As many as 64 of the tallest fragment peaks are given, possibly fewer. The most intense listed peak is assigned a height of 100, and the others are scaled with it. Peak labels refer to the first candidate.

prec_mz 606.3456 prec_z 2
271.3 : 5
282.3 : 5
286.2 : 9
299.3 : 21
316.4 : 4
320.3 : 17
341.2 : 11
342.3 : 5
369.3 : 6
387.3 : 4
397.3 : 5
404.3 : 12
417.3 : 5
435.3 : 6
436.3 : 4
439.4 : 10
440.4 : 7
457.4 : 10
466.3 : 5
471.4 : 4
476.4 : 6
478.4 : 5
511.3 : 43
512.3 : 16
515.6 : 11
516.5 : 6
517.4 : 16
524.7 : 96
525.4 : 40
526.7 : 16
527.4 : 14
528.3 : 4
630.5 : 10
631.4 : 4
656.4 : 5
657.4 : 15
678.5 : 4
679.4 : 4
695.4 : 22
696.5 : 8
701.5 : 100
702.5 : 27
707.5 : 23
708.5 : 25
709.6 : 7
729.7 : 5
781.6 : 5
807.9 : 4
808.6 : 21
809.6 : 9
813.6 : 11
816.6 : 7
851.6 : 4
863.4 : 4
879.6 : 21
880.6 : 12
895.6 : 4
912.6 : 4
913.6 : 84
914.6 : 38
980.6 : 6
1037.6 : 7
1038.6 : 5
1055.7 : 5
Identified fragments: y4 at 404.3, y5 +I at 517.4, y6 +I at 630.5, y7 +A at 701.5, y8 +D at 816.6, y9 +P at 913.6, y9++ at 457.4, b3 +AAR at 299.3, b5 +PD at 511.3, b7 +AI at 695.4, b8 +I at 808.6, b9 +A at 879.6, b10 +T at 980.6, b11 +G at 1037.6, y4-NH3 at 387.3, y9-H2O at 895.6, b3-NH3 at 282.3, b7-NH3 at 678.5, a3 at 271.3, a9 at 851.6, b5 isotope at 512.3, y6 isotope at 631.4, b7 isotope at 696.5, y7 isotope at 702.5, b8 isotope at 809.6, b9 isotope at 880.6, y9 isotope at 914.6, b11 isotope at 1038.6
Plausible peptides:
  AARPDAIIATGR (99%)
Modifications: none; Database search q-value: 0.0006

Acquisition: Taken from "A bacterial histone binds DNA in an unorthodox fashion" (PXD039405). Conditions of this sample: organism: Bdellovibrio bacteriovorus; material: cells; extract: sucrose gradient top fraction (soluble cytosolic proteins); method: LTQ Orbitrap Velos, CID, 120 min stepped gradient. Proteins were proteolysed with trypsin. The technique used to fragment the peptides was CID. Fragment tolerance: 0.5 m/z.